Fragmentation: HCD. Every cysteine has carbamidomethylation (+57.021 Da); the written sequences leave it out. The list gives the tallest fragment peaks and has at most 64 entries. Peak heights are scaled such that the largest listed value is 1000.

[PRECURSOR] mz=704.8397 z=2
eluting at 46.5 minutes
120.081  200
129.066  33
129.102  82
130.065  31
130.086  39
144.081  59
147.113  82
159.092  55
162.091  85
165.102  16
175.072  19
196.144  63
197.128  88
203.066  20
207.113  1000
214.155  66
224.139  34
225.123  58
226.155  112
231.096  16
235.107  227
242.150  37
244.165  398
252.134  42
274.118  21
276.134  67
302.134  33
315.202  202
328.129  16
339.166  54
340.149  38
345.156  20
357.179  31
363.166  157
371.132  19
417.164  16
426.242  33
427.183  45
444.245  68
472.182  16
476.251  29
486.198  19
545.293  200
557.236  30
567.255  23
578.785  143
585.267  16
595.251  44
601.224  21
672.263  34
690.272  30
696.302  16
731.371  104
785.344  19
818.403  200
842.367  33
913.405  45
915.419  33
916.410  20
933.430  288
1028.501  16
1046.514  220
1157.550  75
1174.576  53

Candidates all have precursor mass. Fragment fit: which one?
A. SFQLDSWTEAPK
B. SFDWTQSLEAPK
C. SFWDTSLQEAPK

(A)

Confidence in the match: confident, 99%
Marked peaks: 207.113 a2; 244.165 y2; 933.430 y8; 235.107 b2; 1046.514 y9; 315.202 y3; 545.293 y5; 818.403 y7; 120.081 imm. F; 363.166 b3; 578.785 y10-H2O 2+; 226.155 y2-H2O; 731.371 y6; 147.113 y1; 129.102 y1-H2O; 1157.550 y10-NH3; 444.245 y4; 276.134 int(FQ); 214.155 int(QL-CO); 159.092 imm. W; 1174.576 y10; 130.086 y1-NH3; 242.150 int(QL); 915.419 y8-H2O; 302.134 int(TEA); 357.179 int(QLD); 476.251 b4; 274.118 int(SW); 203.066 int(DS); 345.156 b3-H2O; 916.410 y8-NH3; 175.072 int(DS-CO); 231.096 int(TE); 1028.501 y9-H2O